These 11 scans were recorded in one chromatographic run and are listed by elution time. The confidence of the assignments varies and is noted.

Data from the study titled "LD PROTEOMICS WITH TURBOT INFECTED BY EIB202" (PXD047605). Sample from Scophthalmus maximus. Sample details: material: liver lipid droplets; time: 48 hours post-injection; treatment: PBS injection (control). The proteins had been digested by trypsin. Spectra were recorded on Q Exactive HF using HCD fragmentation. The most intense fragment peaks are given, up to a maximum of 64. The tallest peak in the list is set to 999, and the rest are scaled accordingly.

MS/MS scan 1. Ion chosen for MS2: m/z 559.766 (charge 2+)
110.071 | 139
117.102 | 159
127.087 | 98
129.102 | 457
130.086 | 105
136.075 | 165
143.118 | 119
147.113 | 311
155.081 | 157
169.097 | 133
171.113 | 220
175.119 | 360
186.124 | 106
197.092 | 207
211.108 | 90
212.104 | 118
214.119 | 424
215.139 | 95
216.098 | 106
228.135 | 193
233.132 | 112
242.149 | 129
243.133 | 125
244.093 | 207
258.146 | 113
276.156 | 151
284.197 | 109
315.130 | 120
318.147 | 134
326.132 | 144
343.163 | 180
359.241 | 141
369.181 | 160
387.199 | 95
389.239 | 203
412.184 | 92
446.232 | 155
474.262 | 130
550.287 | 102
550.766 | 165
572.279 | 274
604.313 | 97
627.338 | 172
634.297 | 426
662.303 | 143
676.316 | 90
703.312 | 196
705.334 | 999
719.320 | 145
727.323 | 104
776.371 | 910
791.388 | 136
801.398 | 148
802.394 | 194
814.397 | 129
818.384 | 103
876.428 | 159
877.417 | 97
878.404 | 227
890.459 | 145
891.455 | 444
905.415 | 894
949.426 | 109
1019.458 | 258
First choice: VNEAAC(cam)DLAR [almost certain]
Bonds covered: 8 of 9
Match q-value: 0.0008
Termini: one end was not made by the enzyme
Labelled peaks: 175.119 [y_1]; 186.124 [a_2]; 197.092 [b_2-NH3]; 214.119 [b_2]; 216.098 [int(NE-CO)]; 244.093 [int(NE)]; 315.130 [int(NEA)]; 326.132 [b_3-NH3]; 343.163 [b_3]; 359.241 [y_3]; 474.262 [y_4]; 550.766 [parent-H2O 2+]; 634.297 [y_5]; 705.334 [y_6]; 776.371 [y_7]; 905.415 [y_8]; 1019.458 [y_9]

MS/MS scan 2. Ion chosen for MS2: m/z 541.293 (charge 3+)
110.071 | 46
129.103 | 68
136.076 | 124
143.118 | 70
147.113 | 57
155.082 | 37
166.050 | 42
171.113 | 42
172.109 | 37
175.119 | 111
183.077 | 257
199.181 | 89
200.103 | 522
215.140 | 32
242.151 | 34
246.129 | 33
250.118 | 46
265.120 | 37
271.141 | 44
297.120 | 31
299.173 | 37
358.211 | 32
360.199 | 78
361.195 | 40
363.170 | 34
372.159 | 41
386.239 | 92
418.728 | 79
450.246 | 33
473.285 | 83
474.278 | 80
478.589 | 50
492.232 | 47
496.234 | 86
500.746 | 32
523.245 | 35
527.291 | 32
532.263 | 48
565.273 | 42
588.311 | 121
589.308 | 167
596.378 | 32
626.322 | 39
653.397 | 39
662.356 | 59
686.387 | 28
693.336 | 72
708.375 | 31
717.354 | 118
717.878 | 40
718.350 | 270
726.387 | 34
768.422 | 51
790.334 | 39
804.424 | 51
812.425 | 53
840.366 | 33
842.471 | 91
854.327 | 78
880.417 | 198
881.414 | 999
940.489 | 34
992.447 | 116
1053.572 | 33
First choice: VAQAAQLQSVHENVK [highly likely]
Bonds covered: 7 of 14
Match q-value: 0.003
Termini: one end was not made by the enzyme
Labelled peaks: 110.071 [immonium H]; 129.103 [y_1-H2O]; 143.118 [a_2]; 147.113 [y_1]; 171.113 [b_2]; 299.173 [b_3]; 527.291 [y_9 2+]; 626.322 [y_5]; 662.356 [y_12 2+]; 708.375 [y_6-NH3]; 717.878 [y_13-NH3 2+]; 726.387 [y_13 2+]; 812.425 [y_7]; 940.489 [y_8]; 1053.572 [y_9]

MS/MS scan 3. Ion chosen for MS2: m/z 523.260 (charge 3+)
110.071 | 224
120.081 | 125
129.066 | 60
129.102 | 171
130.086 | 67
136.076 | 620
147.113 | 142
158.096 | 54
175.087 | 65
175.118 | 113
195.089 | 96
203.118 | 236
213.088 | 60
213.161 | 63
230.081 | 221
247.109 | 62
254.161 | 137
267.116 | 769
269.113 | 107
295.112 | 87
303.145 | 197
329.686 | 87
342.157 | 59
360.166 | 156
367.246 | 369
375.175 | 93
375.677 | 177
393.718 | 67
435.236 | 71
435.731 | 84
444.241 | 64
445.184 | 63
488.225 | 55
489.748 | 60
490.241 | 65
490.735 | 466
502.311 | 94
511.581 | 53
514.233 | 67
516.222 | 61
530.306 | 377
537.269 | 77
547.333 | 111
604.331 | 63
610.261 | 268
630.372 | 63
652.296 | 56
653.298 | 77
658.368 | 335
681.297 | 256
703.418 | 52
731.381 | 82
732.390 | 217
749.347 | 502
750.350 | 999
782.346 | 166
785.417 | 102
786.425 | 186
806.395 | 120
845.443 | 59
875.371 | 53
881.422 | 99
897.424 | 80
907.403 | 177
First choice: RPIYQQTASYGHF [almost certain]
Bonds covered: 9 of 12
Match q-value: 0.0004
Protein's organism: Scophthalmus maximus
Termini: one end was not made by the enzyme
Labelled peaks: 110.071 [immonium H]; 120.081 [immonium F]; 136.076 [immonium Y]; 175.118 [b_3-H2O 2+]; 254.161 [b_2]; 303.145 [y_2]; 329.686 [b_5 2+]; 342.157 [y_3-H2O]; 360.166 [y_3]; 367.246 [b_3]; 393.718 [b_6 2+]; 435.236 [b_7-H2O 2+]; 435.731 [b_7-NH3 2+]; 444.241 [b_7 2+]; 445.184 [int(SYGH)]; 502.311 [a_4]; 530.306 [b_4]; 610.261 [y_5]; 630.372 [a_5]; 658.368 [b_5]; 681.297 [y_6]; 782.346 [y_7]; 786.425 [b_6]

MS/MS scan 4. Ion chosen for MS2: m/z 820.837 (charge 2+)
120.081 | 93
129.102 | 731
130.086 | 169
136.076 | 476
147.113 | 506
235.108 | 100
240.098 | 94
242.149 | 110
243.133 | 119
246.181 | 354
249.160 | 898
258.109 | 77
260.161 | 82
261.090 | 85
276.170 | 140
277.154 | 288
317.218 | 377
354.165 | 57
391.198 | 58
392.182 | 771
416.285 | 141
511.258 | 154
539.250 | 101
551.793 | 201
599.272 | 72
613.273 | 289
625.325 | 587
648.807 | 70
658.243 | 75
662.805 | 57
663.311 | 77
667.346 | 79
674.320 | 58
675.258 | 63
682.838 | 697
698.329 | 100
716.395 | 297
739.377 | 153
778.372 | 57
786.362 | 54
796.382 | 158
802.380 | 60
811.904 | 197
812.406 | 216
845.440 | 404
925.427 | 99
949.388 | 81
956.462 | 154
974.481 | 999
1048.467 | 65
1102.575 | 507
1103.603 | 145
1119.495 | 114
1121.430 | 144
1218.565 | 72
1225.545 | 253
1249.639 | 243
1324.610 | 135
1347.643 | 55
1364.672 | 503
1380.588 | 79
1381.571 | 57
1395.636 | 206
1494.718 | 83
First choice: QSDSQETSEEMEQL [about even]
Labelled peaks: 242.149 [y_2-H2O]; 243.133 [y_2-NH3]; 260.161 [y_2]; 658.243 [b_6-NH3]; 675.258 [b_6]; 949.388 [y_8-NH3]; 1121.430 [b_10]

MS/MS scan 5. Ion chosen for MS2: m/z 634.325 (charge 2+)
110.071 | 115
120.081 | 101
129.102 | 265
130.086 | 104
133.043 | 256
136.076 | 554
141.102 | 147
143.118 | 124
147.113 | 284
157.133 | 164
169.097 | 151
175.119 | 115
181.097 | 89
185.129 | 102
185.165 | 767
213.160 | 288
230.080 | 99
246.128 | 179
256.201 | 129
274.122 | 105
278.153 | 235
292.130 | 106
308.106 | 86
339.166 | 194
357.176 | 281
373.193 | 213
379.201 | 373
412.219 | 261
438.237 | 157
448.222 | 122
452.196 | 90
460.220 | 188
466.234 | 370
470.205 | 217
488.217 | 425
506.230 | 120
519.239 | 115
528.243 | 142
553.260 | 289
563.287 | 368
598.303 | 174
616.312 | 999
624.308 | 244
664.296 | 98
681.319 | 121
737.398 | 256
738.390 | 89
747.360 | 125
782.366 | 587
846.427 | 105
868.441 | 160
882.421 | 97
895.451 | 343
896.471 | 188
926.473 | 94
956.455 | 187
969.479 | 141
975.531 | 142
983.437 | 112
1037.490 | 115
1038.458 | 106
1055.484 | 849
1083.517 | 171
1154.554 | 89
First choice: IVC(cam)LTQN(deam)GSFK [almost certain]
Bonds covered: 8 of 10
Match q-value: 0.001
Labelled peaks: 120.081 [immonium F]; 129.102 [y_1-H2O]; 130.086 [y_1-NH3]; 133.043 [immonium C(cam)]; 147.113 [y_1]; 185.165 [a_2]; 213.160 [b_2]; 292.130 [int(GSF)]; 373.193 [b_3]; 438.237 [y_4]; 519.239 [y_9-H2O 2+]; 528.243 [y_9 2+]; 553.260 [y_5]; 664.296 [y_6-NH3]; 681.319 [y_6]; 782.366 [y_7]; 895.451 [y_8]; 956.455 [b_9-H2O]; 1038.458 [y_9-NH3]; 1055.484 [y_9]; 1154.554 [y_10]

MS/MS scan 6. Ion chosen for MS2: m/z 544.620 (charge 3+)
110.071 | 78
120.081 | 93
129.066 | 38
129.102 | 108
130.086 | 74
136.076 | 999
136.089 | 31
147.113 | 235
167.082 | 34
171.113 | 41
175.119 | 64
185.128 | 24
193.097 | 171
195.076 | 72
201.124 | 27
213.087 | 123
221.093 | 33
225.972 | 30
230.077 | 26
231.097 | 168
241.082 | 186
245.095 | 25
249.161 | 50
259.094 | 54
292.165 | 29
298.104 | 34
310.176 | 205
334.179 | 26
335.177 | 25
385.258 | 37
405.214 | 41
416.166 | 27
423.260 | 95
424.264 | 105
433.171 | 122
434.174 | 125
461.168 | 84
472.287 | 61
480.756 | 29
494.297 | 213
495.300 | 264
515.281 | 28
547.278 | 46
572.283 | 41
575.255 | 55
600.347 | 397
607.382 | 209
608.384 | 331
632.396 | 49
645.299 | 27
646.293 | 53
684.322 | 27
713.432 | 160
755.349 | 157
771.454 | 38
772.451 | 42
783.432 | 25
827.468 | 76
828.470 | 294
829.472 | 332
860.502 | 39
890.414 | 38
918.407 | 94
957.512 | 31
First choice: TLHSMNAYLGASPIR isolated at M+1 [almost certain]
Bonds covered: 7 of 14
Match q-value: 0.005
Protein's organism: Scophthalmus maximus
Labelled peaks: 110.071 [immonium H]; 136.076 [immonium Y]; 136.089 [y_2-NH3 2+]; 175.119 [y_1]; 292.165 [y_6-NH3 2+]; 334.179 [int(YLG)]; 385.258 [y_3]; 405.214 [int(AYLG)]; 472.287 [y_4]; 600.347 [y_6]; 684.322 [b_6]; 713.432 [y_7]; 755.349 [b_7]; 890.414 [a_8]; 918.407 [b_8]

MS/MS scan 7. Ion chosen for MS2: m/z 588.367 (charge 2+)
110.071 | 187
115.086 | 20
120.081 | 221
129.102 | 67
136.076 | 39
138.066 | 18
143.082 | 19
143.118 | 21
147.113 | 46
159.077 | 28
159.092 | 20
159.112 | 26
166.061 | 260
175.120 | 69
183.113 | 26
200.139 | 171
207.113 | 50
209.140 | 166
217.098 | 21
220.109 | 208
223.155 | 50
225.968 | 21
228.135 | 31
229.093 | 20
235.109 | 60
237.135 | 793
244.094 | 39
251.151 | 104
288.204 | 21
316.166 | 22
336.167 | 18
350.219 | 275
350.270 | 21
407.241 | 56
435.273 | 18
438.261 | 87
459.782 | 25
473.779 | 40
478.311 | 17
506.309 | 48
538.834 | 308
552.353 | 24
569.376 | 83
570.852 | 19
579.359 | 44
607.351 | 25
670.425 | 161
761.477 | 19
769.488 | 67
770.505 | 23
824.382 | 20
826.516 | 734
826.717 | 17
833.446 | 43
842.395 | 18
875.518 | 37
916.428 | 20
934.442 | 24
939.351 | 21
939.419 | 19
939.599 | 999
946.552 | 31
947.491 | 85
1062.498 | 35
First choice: VHLGVTPAILR [almost certain]
Bonds covered: 8 of 10
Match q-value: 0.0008
Protein's organism: Scophthalmus maximus
Termini: one end was not made by the enzyme
Labelled peaks: 110.071 [immonium H]; 175.120 [y_1]; 209.140 [a_2]; 223.155 [int(HL-CO)]; 237.135 [b_2]; 251.151 [int(HL)]; 288.204 [y_2]; 350.219 [b_3]; 407.241 [b_4]; 478.311 [a_5]; 506.309 [b_5]; 538.834 [y_10 2+]; 552.353 [y_5-NH3]; 569.376 [y_5]; 579.359 [parent-H2O 2+]; 607.351 [b_6]; 670.425 [y_6]; 769.488 [y_7]; 826.516 [y_8]; 939.599 [y_9]

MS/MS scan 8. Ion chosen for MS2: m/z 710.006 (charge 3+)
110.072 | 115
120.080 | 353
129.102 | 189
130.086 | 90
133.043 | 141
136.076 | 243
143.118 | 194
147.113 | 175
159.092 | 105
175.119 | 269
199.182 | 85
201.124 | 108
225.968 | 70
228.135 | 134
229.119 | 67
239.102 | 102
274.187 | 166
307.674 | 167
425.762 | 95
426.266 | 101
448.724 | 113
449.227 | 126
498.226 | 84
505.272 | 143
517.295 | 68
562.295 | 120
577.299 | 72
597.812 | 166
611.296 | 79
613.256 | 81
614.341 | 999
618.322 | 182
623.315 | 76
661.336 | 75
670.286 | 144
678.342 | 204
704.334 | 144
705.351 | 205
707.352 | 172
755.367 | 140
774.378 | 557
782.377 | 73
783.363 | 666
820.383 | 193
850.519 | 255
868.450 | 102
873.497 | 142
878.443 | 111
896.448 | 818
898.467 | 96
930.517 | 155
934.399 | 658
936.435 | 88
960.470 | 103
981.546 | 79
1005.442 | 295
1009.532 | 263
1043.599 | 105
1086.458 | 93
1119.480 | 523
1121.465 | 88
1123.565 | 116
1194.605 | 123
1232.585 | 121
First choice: ERPN(deam)DGILLNAC(cam)C(cam)PGWVR [highly likely]
Bonds covered: 13 of 17
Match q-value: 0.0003
Labelled peaks: 133.043 [immonium C(cam)]; 159.092 [immonium W]; 175.119 [y_1]; 228.135 [int(LN)]; 274.187 [y_2]; 307.674 [y_5 2+]; 448.724 [b_8 2+]; 449.227 [b_8 2+ isotope]; 498.226 [b_4]; 505.272 [b_9 2+]; 517.295 [y_4]; 562.295 [b_10 2+]; 597.812 [b_11 2+]; 613.256 [b_5]; 614.341 [y_5]; 670.286 [b_6]; 704.334 [parent-NH3 3+]; 755.367 [a_7]; 774.378 [y_6]; 783.363 [b_7]; 868.450 [a_8]; 878.443 [b_8-H2O]; 896.448 [b_8]; 934.399 [y_7]; 1005.442 [y_8]; 1009.532 [b_9]; 1119.480 [y_9]; 1123.565 [b_10]; 1194.605 [b_11]; 1232.585 [y_10]

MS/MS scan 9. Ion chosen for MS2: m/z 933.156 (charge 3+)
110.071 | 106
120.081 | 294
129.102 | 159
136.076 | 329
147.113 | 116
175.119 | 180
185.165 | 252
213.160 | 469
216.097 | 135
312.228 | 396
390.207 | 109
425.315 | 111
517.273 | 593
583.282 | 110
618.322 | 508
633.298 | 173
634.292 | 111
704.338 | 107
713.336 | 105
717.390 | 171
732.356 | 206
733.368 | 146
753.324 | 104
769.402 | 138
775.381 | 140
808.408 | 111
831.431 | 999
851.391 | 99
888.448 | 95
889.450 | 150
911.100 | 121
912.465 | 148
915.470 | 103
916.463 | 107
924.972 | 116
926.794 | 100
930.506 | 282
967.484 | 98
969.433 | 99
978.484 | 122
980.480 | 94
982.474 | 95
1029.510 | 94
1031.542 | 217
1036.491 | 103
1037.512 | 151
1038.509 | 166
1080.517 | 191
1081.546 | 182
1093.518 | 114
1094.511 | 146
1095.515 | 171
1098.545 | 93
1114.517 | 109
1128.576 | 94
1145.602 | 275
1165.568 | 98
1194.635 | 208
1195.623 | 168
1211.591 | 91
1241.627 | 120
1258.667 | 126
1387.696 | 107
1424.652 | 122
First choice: VLVLGGDDPTNINTELNTVNVTPSASR isolated at M+1 [almost certain]
Bonds covered: 16 of 26
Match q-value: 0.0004
Protein's organism: Scophthalmus maximus
Labelled peaks: 175.119 [y_1]; 185.165 [a_2]; 213.160 [b_2]; 216.097 [int(TN)]; 312.228 [b_3]; 425.315 [b_4]; 517.273 [y_5]; 618.322 [y_6]; 717.390 [y_7]; 769.402 [b_8]; 831.431 [y_8]; 915.470 [y_17 2+]; 930.506 [y_9]; 1031.542 [y_10]; 1081.546 [b_11]; 1128.576 [y_11-NH3]; 1145.602 [y_11]; 1194.635 [b_12]; 1258.667 [y_12]

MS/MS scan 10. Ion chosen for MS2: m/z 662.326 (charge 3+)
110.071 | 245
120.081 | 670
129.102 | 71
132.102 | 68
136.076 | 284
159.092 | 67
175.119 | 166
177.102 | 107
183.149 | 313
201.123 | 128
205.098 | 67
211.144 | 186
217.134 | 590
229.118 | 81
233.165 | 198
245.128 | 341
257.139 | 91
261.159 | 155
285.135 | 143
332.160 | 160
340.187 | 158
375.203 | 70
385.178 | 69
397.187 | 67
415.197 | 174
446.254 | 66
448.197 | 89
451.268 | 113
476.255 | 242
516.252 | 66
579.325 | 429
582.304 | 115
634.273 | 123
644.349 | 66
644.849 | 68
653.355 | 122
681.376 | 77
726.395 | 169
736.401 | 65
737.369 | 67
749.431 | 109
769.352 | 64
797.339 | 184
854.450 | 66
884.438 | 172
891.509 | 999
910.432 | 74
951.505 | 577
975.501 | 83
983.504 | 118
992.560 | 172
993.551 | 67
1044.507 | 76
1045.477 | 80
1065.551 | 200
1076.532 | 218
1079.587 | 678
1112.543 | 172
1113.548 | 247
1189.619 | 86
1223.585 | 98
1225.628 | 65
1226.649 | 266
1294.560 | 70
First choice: HFYWYLT(-h2o)NEGIQYLR [more likely than not]; or HFYWYLTNE(-h2o)GIQYLR [less likely]
The peaks do not settle the modification site.
Labelled peaks for the leading candidate: 110.071 [immonium H]; 120.081 [immonium F]; 136.076 [immonium Y]; 159.092 [immonium W]; 175.119 [y_1]; 257.139 [a_2]; 285.135 [b_2]; 448.197 [b_3]; 451.268 [y_3]; 579.325 [y_4]; 634.273 [b_4]; 749.431 [y_6]; 797.339 [b_5]; 910.432 [b_6]; 975.501 [y_8-NH3]

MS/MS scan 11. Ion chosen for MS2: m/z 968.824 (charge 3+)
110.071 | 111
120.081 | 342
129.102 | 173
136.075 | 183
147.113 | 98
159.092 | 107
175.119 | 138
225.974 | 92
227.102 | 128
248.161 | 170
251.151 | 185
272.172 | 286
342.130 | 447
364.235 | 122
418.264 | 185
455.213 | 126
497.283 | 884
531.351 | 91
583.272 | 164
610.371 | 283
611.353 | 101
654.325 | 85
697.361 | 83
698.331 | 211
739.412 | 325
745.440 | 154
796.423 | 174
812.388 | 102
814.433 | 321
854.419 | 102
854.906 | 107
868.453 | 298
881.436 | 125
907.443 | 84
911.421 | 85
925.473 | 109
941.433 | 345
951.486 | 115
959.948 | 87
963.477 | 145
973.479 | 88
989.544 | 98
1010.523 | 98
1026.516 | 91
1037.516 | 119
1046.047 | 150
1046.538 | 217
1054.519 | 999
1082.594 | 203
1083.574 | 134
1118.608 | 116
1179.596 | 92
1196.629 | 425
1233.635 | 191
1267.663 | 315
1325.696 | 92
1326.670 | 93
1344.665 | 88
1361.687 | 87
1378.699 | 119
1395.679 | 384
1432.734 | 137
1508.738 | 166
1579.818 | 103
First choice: LHIFADDELPEDIQANLTEELPQPR isolated at M+1 [almost certain]
Bonds covered: 18 of 24
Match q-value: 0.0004
Protein's organism: Scophthalmus maximus
Labelled peaks: 110.071 [immonium H]; 120.081 [immonium F]; 175.119 [y_1]; 227.102 [int(PE)]; 251.151 [b_2]; 272.172 [y_2]; 342.130 [int(PED)]; 364.235 [b_3]; 455.213 [int(DELP)]; 497.283 [y_4]; 583.272 [int(PEDIQ)]; 610.371 [y_5]; 697.361 [b_6]; 698.331 [b_12 2+]; 739.412 [y_6]; 812.388 [b_7]; 854.419 [b_15 2+]; 868.453 [y_7]; 911.421 [b_16 2+]; 925.473 [y_16 2+]; 941.433 [b_8]; 951.486 [y_8-H2O]; 973.479 [y_17-NH3 2+]; 1037.516 [y_18-H2O 2+]; 1046.538 [y_18 2+]; 1054.519 [b_9]; 1082.594 [y_9]; 1179.596 [y_10-NH3]; 1196.629 [y_10]; 1267.663 [y_11]; 1378.699 [y_12-NH3]; 1395.679 [y_24 2+]; 1508.738 [b_13]